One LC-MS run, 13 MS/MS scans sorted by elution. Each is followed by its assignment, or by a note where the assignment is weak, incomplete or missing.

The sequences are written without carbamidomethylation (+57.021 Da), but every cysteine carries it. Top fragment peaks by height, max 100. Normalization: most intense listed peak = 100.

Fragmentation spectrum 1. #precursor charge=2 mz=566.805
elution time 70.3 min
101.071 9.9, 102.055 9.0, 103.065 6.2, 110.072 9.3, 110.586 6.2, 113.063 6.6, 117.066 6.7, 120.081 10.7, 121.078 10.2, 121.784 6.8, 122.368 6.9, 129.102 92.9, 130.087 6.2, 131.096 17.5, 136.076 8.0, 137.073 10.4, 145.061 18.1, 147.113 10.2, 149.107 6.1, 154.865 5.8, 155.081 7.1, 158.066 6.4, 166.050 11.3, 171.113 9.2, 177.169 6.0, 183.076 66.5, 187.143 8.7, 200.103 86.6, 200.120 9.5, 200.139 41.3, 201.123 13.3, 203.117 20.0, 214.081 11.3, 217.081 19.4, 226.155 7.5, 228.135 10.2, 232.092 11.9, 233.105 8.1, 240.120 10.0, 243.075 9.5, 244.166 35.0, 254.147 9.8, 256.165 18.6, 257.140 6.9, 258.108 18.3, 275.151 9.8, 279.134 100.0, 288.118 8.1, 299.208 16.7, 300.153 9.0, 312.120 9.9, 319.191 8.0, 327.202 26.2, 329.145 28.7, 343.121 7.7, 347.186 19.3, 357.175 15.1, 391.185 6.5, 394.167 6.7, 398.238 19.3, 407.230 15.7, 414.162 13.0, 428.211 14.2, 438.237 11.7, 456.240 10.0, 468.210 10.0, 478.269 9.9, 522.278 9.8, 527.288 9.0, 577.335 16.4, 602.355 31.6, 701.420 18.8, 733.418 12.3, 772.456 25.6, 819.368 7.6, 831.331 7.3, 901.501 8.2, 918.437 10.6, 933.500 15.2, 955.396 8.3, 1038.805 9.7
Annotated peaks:
- 279.134: y2
- 407.230: y3
- 478.269: y4
- 577.335: y5
- 733.418: y7
- 933.500: y9
- 200.103: b2
- 329.145: b3
- 522.278: y10-H2O++
- 183.076: b2-NH3
- 312.120: b3-NH3
- 228.135: AGV internal
- 256.165: GVV internal
- 258.108: EAG internal
- 299.208: VAK internal
- 327.202: AGVV internal
- 357.175: EAGV internal
- 101.071: immonium Q
- 102.055: immonium E
- 136.076: immonium Y
Leading candidate: AQEAGVVAKPY
Est. probability: 0.99
Mods: none
Theoretical neutral mass: 1131.5924 Da
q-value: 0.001
Cleavage: one end was not made by the enzyme
Stretches of unproven order: A1-Q2, G5-V6, P10-Y11

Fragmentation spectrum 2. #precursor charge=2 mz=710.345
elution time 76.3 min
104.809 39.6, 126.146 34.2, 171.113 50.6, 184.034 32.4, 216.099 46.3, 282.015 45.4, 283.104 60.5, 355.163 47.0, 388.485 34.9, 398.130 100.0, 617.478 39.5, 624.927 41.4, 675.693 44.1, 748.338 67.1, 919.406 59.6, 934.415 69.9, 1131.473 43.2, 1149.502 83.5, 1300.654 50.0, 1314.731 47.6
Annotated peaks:
- 748.338: y6
- 934.415: y8
- 1149.502: y10
- 171.113: b2
- 1131.473: y10-H2O
Leading candidate: LGVSQDASEEEVR selected as M+1
Est. probability: 0.90
Mods: none
Theoretical neutral mass: 1417.6685 Da
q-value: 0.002
Stretches of unproven order: L1-G2, S4-Q5, D6-A7, S8-R13

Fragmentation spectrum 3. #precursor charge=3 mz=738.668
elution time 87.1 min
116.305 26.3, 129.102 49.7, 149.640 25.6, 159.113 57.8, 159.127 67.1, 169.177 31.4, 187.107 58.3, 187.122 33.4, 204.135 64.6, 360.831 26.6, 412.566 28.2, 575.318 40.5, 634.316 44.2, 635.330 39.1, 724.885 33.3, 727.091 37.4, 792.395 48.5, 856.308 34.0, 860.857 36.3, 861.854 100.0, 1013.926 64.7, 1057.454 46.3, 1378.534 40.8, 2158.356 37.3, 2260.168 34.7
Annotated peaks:
- 204.135: y2
- 634.316: y6
- 792.395: y8
- 1013.926: y19++
- 1057.454: y20++
- 187.107: b2
- 129.102: y1-H2O
- 159.113: a2
Leading candidate: VSGTTEEKDEETDSAADLMGK selected as M+1
Est. probability: 0.90
Mods: none
Theoretical neutral mass: 2211.9689 Da
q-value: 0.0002
Stretches of unproven order: G3-D13, S14-A15, A16-M19, G20-K21

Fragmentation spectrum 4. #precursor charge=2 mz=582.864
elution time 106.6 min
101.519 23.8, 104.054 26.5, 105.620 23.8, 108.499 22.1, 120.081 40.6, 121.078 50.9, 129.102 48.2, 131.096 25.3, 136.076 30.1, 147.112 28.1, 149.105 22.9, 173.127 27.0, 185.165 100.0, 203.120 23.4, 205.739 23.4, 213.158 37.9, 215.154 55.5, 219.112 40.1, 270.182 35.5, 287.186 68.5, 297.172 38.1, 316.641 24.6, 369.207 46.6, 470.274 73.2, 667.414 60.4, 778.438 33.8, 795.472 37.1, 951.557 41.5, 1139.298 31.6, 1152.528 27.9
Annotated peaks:
- 147.112: y1
- 667.414: y7
- 795.472: y8
- 951.557: y10
- 213.158: b2
- 270.182: b3
- 129.102: y1-H2O
- 778.438: y8-NH3
- 185.165: a2
Leading candidate: IVGVQGPPVAVK selected as M+1
Est. probability: 0.90
Mods: none
Theoretical neutral mass: 1162.7074 Da
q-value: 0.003
Stretches of unproven order: I1-V2, G6-V11

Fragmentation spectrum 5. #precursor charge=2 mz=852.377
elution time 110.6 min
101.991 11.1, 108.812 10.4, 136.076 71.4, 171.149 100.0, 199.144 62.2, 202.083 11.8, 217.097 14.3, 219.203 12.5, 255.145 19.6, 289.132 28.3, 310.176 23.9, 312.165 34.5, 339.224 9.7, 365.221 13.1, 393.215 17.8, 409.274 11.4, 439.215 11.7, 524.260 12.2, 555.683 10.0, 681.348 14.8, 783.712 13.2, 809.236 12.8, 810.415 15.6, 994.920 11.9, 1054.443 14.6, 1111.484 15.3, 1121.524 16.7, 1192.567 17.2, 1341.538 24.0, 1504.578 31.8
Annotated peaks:
- 310.176: y2
- 439.215: y3
- 681.348: y5
- 1054.443: y8
- 1111.484: y9
- 1341.538: y11
- 1504.578: y12
- 199.144: b2
- 171.149: a2
- 136.076: immonium Y
Leading candidate: VVYDDGDEEELEYK selected as M+1
Est. probability: 0.99
Mods: none
Theoretical neutral mass: 1701.7257 Da
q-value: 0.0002
Stretches of unproven order: D7-E9, E10-L11, Y13-K14

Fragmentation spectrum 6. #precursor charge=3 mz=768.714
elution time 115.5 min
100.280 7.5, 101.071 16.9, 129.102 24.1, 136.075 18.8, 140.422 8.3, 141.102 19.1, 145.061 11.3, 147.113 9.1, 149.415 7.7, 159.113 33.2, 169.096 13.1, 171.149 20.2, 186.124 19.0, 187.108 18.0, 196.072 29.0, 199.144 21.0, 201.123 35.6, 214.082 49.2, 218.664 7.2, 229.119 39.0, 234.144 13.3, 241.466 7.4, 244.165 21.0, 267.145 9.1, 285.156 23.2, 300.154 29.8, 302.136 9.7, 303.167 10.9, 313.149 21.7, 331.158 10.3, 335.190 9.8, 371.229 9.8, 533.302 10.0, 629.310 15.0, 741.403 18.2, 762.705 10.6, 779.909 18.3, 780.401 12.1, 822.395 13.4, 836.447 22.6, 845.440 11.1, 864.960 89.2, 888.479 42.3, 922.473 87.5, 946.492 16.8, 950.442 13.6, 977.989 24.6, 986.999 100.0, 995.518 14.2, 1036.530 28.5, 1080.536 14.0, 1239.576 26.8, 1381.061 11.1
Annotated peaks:
- 147.113: y1
- 234.144: y2
- 335.190: y3
- 822.395: y7
- 950.442: y8
- 779.909: y13++
- 836.447: y14++
- 864.960: y15++
- 922.473: y16++
- 986.999: y17++
- 1036.530: y18++
- 145.061: b2
- 331.158: b4
- 129.102: y1-H2O
- 977.989: y17-H2O++
- 214.082: b3-H2O
- 313.149: b4-H2O
- 303.167: a4
- 762.705: precursor-NH3+++
- 159.113: SV-CO internal
- 169.096: SV-H2O internal
- 187.108: SV internal
- 201.123: VE-CO internal
- 229.119: VE internal
- 300.154: GIE internal
- 101.071: immonium Q
Leading candidate: GSSVEDGIERPLLQEQTETSK selected as M+1
Est. probability: 0.99
Mods: none
Theoretical neutral mass: 2302.1288 Da
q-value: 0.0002
Stretches of unproven order: G1-S2, E9-L13, E15-E18

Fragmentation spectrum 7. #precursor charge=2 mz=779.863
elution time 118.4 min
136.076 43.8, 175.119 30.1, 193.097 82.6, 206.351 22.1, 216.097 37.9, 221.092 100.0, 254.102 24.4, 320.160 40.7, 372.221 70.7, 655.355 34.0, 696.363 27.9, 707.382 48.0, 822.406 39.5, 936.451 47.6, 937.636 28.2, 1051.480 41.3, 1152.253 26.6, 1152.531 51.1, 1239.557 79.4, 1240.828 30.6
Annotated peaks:
- 175.119: y1
- 707.382: y7
- 822.406: y8
- 936.451: y9
- 1051.480: y10
- 1152.531: y11
- 1239.557: y12
- 221.092: b2
- 320.160: b3
- 193.097: a2
- 136.076: immonium Y
Leading candidate: GYVSTDNN(deam)GGFASIR
Est. probability: 0.99
Mods: deamidation on N8
Theoretical neutral mass: 1557.7060 Da
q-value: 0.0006
Stretches of unproven order: G1-Y2, G9-I14

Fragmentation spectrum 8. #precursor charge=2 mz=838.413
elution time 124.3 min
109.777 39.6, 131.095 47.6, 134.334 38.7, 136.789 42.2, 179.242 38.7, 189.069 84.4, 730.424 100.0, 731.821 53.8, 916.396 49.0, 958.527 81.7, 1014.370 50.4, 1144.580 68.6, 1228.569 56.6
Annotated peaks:
- 730.424: y7
- 958.527: y9
- 1144.580: y11
- 189.069: b2
- 1228.569: b12
Leading candidate: GMVQDGEEVALVQSGR selected as M+1
Est. probability: 0.90
Mods: none
Theoretical neutral mass: 1673.8043 Da
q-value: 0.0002
Stretches of unproven order: G1-M2, V3-D5, G6-E7, E8-V9, A10-V12, Q13-R16

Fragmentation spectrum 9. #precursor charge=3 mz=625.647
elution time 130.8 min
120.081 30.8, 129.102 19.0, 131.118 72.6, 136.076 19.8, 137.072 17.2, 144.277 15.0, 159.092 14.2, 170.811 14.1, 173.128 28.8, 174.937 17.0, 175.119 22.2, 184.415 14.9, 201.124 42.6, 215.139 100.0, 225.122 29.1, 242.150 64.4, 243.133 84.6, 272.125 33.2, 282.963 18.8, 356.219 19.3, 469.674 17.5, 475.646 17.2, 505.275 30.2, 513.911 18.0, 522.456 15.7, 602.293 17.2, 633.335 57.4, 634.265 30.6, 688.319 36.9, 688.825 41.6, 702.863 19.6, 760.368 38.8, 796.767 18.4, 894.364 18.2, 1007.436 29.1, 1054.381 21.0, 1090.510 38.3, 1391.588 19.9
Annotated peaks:
- 175.119: y1
- 760.368: y6
- 1090.510: y9
- 602.293: y10++
- 688.319: y12++
- 242.150: b2
- 225.122: b2-NH3
- 272.125: VGD internal
- 136.076: immonium Y
- 159.092: immonium W
- 688.825: y12++ iso1
Leading candidate: LQGTVGDIGSWGHEYVR selected as M+1
Est. probability: 0.90
Mods: none
Theoretical neutral mass: 1872.9119 Da
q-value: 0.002
Stretches of unproven order: L1-Q2, G3-V5, G6-D7, G9-W11, G12-V16

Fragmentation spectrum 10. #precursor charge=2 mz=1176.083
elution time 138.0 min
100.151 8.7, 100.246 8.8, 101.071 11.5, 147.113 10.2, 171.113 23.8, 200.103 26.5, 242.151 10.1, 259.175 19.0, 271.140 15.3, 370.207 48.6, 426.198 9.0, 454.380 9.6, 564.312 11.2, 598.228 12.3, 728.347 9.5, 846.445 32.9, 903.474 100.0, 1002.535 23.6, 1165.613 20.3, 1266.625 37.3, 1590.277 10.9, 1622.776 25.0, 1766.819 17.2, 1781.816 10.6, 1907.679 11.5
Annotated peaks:
- 147.113: y1
- 564.312: y5
- 846.445: y9
- 903.474: y10
- 1002.535: y11
- 1165.613: y12
- 1266.625: y13
- 1622.776: y16
- 1766.819: y18
- 171.113: b2
- 242.151: b3
- 370.207: b4
- 728.347: b8
- 200.103: AQ internal
- 271.140: AAQ internal
- 101.071: immonium Q
Leading candidate: VAAQVDSGPCVTYVGPGGAGNFVK selected as M+1
Est. probability: 0.99
Mods: only the fixed ones
Theoretical neutral mass: 2349.1423 Da
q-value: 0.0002
Stretches of unproven order: V1-A2, V5-D6, S7-G8, P9-V11, P16-A19, G20-V23

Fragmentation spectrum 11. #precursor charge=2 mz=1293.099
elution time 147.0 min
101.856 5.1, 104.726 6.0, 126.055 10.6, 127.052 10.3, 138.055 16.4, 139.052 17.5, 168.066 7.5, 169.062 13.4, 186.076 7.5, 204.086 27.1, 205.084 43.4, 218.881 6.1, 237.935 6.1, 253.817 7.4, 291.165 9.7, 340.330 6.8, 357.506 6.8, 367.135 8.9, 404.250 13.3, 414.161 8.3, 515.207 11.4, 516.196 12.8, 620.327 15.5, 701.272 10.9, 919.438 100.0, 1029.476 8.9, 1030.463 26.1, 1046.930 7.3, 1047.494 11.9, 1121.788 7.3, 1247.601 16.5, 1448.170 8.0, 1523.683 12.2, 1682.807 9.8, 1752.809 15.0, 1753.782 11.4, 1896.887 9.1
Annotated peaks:
- 291.165: y3
- 404.250: y4
- 620.327: y6
- 919.438: y9
- 1047.494: y10
- 1247.601: y12
- 1752.809: y17
- 1029.476: y10-H2O
- 1030.463: y10-NH3
- 414.161: b4-H2O
- 515.207: b5-H2O
- 516.196: b5-NH3
- 701.272: b7-H2O
Leading candidate: SNTETGEIAGTFESIQPSDTDLGSK selected as M+1
Est. probability: 0.90
Mods: none
Theoretical neutral mass: 2583.1824 Da
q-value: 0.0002
Stretches of unproven order: S1-I8, A9-E13, S14-I15, P17-D19, T20-D21, G23-K25

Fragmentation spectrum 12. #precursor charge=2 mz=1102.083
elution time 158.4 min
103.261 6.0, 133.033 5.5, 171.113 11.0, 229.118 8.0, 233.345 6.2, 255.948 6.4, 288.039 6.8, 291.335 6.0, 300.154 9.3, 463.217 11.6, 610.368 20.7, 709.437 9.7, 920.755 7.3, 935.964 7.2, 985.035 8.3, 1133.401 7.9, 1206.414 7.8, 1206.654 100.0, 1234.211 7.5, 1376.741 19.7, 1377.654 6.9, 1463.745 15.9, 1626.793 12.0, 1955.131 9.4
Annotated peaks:
- 610.368: y6
- 709.437: y7
- 1206.654: y12
- 1376.741: y14
- 171.113: b2
- 300.154: b3
- 463.217: b4
- 229.118: VE internal
Leading candidate: AVEYLYSGIPEAAEVPAPVAR selected as M+1
Est. probability: 0.90
Mods: none
Theoretical neutral mass: 2201.1368 Da
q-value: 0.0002
Stretches of unproven order: A1-V2, L5-S7, G8-I9, P10-E14, P16-R21

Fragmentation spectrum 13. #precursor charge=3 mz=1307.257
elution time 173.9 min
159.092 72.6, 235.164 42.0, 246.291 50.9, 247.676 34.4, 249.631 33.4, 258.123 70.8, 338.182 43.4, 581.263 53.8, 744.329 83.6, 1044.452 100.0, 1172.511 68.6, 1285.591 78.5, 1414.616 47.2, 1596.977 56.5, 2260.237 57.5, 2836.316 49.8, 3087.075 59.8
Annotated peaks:
- 338.182: y2
- 581.263: y4
- 744.329: y5
- 1044.452: y7
- 1172.511: y8
- 1285.591: y9
- 258.123: b2
- 159.092: immonium W
Leading candidate: AWN(deam)TEYVDIYYKDDSVVQQDAELQNWYNEYR selected as M+1
Est. probability: 0.45
Lower-ranked matches: AWNTEYVDIYYKDDSVVQQDAELQNWYNEYR selected as M+2 (prob. 0.25); AWNTEYVDIYYKDDSVVQQ(deam)DAELQNWYNEYR selected as M+1 (prob. 0.10); AWNTEYVDIYYKDDSVVQ(deam)QDAELQNWYNEYR selected as M+1 (prob. 0.10)

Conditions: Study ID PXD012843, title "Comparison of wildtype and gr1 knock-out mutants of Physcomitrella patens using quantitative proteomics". The biological source of the sample is Physcomitrium patens. The peptides come from proteins digested with trypsin. The instrument was Q Exactive, and the fragmentation method was HCD.